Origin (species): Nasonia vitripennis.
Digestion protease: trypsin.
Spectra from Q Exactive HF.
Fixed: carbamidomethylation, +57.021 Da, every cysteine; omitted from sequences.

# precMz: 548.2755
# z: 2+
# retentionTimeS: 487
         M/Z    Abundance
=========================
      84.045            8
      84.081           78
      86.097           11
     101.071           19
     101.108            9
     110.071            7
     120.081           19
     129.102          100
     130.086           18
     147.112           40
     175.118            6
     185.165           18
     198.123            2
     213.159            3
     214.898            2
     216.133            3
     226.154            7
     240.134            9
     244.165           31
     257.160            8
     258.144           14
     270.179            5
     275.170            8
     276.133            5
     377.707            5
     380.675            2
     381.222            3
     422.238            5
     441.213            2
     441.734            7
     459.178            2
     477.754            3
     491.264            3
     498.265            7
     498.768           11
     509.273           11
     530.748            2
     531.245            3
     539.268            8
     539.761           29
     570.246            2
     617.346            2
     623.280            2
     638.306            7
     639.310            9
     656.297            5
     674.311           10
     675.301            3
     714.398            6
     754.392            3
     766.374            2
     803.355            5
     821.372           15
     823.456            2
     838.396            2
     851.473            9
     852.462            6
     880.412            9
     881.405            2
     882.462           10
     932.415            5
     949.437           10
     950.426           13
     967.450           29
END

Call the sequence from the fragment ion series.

The precursor m/z of 548.2755 at charge 2+ translates to a neutral mass of 1094.536 Da.

y ions: C-terminus first, starting mass water plus a proton (19.018):
y1 147.112: +128.094 = K
y2 275.170: +128.058 = Q
y3 422.238: +147.068 = F
y4 509.273: +87.035 = S
y5 638.306: +129.033 = E
y6 766.374: +128.068 = Q
y7 880.412: +114.038 = N
y8 967.450: +87.038 = S
Subtract the last y ion from the whole peptide (MH+): 128.09 = K

Stepping through the b ions from the N-terminus, beginning from a proton (1.007):
b2 216.133: +215.126 = possibly K + S
b ion 674.311: +458.178 = a gap that this step does not resolve
b ion 821.372: +147.061 = F
b ion 949.437: +128.065 = Q
Gap from the last b ion to MH+ - H2O: 128.10 = K

KSNQESFQK is the matched peptide, and its calculated mass is 1094.536 Da.

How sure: near certain
Marked peaks:
imm E-H2O 84.045
imm K-NH3 84.081
imm Q 101.071
a(1) 101.108
imm F 120.081
y(1)-H2O 129.102
y(1)-NH3 130.086
y(1) 147.112
b(2)-H2O 198.123
b(2) 216.133
y(2)-H2O 257.160
y(2)-NH3 258.144
y(2) 275.170
FQ internal 276.133
y(3) 422.238
b(4)-NH3 441.213
y(4)-H2O 491.264
y(4) 509.273
parent-H2O²⁺ 539.268
parent-NH3²⁺ 539.761
b(5)-NH3 570.246
y(5) 638.306
b(6)-H2O 656.297
b(6) 674.311
y(6) 766.374
b(7)-H2O 803.355
b(7) 821.372
y(7) 880.412
b(8)-NH3 932.415
b(8) 949.437
y(8)-NH3 950.426
y(8) 967.450
Looks chimeric with: LVGAHHVHPK [z=2] - b(2) 213.159, y(2) 244.165, b(3) 270.179, y(3) 381.222, y(5) 617.346, b(7) 714.398, y(8) 882.462